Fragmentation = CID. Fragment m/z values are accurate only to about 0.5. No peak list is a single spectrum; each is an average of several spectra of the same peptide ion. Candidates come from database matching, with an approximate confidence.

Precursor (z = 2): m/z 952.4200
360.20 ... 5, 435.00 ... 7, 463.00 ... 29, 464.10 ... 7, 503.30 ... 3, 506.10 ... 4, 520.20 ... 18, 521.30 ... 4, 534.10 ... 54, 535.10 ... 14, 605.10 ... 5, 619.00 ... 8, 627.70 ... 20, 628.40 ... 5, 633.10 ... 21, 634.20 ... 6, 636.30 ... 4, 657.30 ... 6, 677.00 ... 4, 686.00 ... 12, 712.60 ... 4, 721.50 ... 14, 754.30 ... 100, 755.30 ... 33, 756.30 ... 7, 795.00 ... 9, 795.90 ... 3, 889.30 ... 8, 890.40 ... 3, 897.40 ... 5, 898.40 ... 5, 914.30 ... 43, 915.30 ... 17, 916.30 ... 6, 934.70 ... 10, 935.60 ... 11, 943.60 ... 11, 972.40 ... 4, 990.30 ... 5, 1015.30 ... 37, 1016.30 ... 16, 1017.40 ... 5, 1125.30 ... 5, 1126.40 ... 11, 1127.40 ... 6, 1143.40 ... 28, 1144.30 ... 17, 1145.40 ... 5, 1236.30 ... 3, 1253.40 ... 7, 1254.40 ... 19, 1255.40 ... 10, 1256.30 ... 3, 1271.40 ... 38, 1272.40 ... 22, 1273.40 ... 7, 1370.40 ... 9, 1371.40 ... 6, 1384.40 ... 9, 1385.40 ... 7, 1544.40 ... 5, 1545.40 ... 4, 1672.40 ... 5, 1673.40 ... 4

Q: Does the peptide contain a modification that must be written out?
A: Yes. Modification entry: cyclisation to pyroglutamate on Q1, carbamidomethylation on C10 and carbamidomethylation on C13.

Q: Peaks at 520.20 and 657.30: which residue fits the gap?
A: Gap 137.10: histidine (H), residue mass 137.06.

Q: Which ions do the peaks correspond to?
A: 360.20 [y3], 520.20 [y4], 657.30 [y5], 754.30 [y6], 914.30 [y7], 1015.30 [y8], 1143.40 [y9], 1271.40 [y10], 636.30 [y10++], 1370.40 [y11], 686.00 [y11++], 721.50 [y12++], 795.00 [y13++], 463.00 [b4], 534.10 [b5], 633.10 [b6], 889.30 [b8], 990.30 [b9], 1384.40 [b12], 1544.40 [b13], 1125.30 [y9-H2O], 1126.40 [y9-NH3], 1253.40 [y10-H2O], 1254.40 [y10-NH3], 972.40 [b9-H2O], 435.00 [a4], 506.10 [a5], 943.60 [precursor-H2O++], 464.10 [b4 13C], 521.30 [y4 13C], 535.10 [b5 13C], 634.20 [b6 13C], 755.30 [y6 13C], 890.40 [b8 13C], 915.30 [y7 13C], 1016.30 [y8 13C], 1127.40 [y9-NH3 13C], 1144.30 [y9 13C], 1255.40 [y10-NH3 13C], 1272.40 [y10 13C], 1371.40 [y11 13C], 1385.40 [b12 13C], 1545.40 [b13 13C]

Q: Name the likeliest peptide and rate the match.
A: Q(-17.03)GFFAVQQTC(+57.02)PHC(+57.02)QGR
Probability correct: 0.99

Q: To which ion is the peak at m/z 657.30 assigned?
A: The peak at m/z 657.30 is y5: the last 5 residues (HCQGR), charge 1+.

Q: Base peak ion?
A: m/z 754.30, ion y6, the last 6 residues (PHCQGR), charge 1+.

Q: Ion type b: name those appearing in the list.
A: b4, b5, b6, b8, b9, b12 and b13.